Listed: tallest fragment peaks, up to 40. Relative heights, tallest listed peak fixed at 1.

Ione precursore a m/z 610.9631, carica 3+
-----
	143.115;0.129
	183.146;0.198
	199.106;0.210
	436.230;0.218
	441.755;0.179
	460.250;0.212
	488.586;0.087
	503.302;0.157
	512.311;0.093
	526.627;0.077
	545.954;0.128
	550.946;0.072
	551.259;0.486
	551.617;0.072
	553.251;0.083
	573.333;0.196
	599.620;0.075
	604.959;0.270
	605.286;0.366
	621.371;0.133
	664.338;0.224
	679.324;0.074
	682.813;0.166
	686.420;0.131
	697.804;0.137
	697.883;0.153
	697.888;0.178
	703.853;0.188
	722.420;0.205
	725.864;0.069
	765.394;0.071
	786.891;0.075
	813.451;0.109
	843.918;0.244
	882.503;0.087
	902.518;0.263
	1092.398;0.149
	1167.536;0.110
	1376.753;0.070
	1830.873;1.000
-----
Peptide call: GSGGLEHLNSNTIDFNR, probable, 90%
Molecular formula: C76H119N25O28
Calculated monoisotopic mass: 1829.8656 Da
Bond coverage: 6 of 16
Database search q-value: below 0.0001
Taxon: Cuniculiplasma divulgatum
Order not fixed by the main ion series: G1-S2, L5-N11, F15-R17
Peak assignments:
436.230	y3+
551.259	y4+
664.338	y5+
765.394	y6+
786.891	y13++
843.918	y15++
1167.536	b12+
604.959	parent-H2O+++
605.286	parent-NH3+++
1830.873	parent+

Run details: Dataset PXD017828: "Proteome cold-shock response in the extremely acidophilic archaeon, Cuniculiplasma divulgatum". Sample origin: Cuniculiplasma divulgatum. Sample conditions: strain: S5 (JCM 30642T); material: cells; medium: modified DSMZ medium 88. Peptides were generated by digestion with trypsin.